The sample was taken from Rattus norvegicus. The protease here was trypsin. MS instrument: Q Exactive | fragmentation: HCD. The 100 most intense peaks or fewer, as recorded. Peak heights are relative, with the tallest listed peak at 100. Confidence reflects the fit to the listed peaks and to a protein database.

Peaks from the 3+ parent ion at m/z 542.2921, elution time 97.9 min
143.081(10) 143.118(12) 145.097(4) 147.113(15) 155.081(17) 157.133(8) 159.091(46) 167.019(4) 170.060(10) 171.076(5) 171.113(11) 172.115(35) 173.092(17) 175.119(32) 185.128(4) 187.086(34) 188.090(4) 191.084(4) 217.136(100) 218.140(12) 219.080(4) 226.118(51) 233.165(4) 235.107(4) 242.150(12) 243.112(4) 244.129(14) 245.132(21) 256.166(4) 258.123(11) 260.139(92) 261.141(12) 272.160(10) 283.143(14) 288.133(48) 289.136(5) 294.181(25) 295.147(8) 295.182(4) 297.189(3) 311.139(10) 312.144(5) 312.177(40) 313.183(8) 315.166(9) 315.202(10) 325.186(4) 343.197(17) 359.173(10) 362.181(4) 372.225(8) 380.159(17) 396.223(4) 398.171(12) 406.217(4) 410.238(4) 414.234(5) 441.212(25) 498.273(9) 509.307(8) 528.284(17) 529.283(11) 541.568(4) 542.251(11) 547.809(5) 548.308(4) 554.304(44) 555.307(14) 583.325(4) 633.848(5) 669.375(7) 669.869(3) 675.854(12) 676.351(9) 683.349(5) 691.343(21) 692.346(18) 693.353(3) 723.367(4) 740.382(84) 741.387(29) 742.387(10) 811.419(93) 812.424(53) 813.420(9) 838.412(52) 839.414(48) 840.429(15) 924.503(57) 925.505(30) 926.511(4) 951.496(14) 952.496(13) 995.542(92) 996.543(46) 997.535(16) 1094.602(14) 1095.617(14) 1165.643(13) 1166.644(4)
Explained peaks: 175.12 y1+ +R, 312.18 y2+ +H, 554.30 y4+ +LE, 740.38 y5+ +W, 811.42 y6+ +A, 406.22 y6++, 924.50 y7+ +L, 995.54 y8+ +A, 498.27 y8++, 1094.60 y9+ +V, 547.81 y9++, 1165.64 y10+ +A, 583.33 y10++, 633.85 y11++ +T, 669.38 y12++ +A, 288.13 b2+ +TW, 359.17 b3+ +A, 295.15 y2-NH3+, 362.18 y5-NH3++, 683.35 b7-H2O+, 260.14 a2+, 143.12 int. AV-CO, 145.10 int. AT-CO, 155.08 int. AT-H2O, 157.13 int. AL-CO, 171.11 int. AV, 173.09 int. AT, 185.13 int. AL, 226.12 int. ATA-H2O, 242.15 int. AVA, 244.13 int. ATA, 256.17 int. ALA, 258.12 int. WA, 272.16 int. TAV, 343.20 int. ATAV, 159.09 immonium W, 261.14 a2+ isotope, 289.14 b2+ isotope, 313.18 y2+ isotope, 548.31 y9++ isotope, 555.31 y4+ isotope, 741.39 y5+ isotope, 742.39 y5+ 2nd isotope, 812.42 y6+ isotope, 813.42 y6+ 2nd isotope, 925.51 y7+ isotope, 926.51 y7+ 2nd isotope, 996.54 y8+ isotope, 1166.64 y10+ isotope
Peptide call: TWATAVALAWLEHR (confidence 0.99)
Calculated monoisotopic mass: 1623.8522 Da
Precursor error: +1.4 ppm
Intensity explained: 61%
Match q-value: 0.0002
Species: Rattus norvegicus
Residues whose order the peaks leave open: T1-W2, L11-E12